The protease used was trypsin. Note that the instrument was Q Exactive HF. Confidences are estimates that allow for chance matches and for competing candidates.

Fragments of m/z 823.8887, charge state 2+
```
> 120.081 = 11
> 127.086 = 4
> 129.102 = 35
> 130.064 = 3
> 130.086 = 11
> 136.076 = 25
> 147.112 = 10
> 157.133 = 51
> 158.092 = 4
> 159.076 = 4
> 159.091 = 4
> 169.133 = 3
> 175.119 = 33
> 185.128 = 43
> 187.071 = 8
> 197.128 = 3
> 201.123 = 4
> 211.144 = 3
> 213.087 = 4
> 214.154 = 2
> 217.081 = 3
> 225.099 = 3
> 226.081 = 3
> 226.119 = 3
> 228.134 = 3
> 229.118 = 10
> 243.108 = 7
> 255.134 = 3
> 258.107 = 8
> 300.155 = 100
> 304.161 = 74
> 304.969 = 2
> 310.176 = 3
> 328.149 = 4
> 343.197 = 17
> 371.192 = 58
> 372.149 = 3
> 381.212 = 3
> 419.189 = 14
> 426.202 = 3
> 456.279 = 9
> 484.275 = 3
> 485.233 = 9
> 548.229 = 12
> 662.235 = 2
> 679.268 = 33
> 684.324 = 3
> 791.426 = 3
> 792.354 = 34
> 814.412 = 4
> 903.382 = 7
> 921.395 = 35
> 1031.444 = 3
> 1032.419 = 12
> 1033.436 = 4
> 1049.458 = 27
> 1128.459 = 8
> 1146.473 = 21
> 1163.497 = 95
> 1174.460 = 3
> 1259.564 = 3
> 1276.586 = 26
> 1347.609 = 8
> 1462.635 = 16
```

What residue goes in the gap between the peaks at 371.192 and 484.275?
The peaks are 113.083 apart, matching leucine or isoleucine (L/I) with residue mass 113.084.

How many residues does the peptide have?
Residues: 14.

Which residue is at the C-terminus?
R (arginine).

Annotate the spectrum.
175.119,y(1) +R
304.161,y(2) +E
419.189,y(3) +D
548.229,y(4) +E
679.268,y(5) +M
792.354,y(6) +I
921.395,y(7) +E
1049.458,y(8) +Q
1163.497,y(9) +N
1276.586,y(10) +I
1347.609,y(11) +A
1462.635,y(12) +D
185.128,b(2) +AL
300.155,b(3) +D
371.192,b(4) +A
484.275,b(5) +I
158.092,y(1)-17
903.382,y(7)-18
1031.444,y(8)-18
1032.419,y(8)-17
1146.473,y(9)-17
1259.564,y(10)-17
157.133,a(2)
343.197,a(4)
456.279,a(5)
159.076,int. DA-28
187.071,int. DA
201.123,int. LD-28
228.134,int. IN
229.118,int. LD
243.108,int. NQ
258.107,int. QE
372.149,int. NQE
485.233,int. INQE

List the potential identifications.
ALDAINQEIMEDER
Confidence: secure
Alternatives: -

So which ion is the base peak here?
The annotation at m/z 300.155 is b(3), which stands for the first 3 residues (ALD), charge 1+.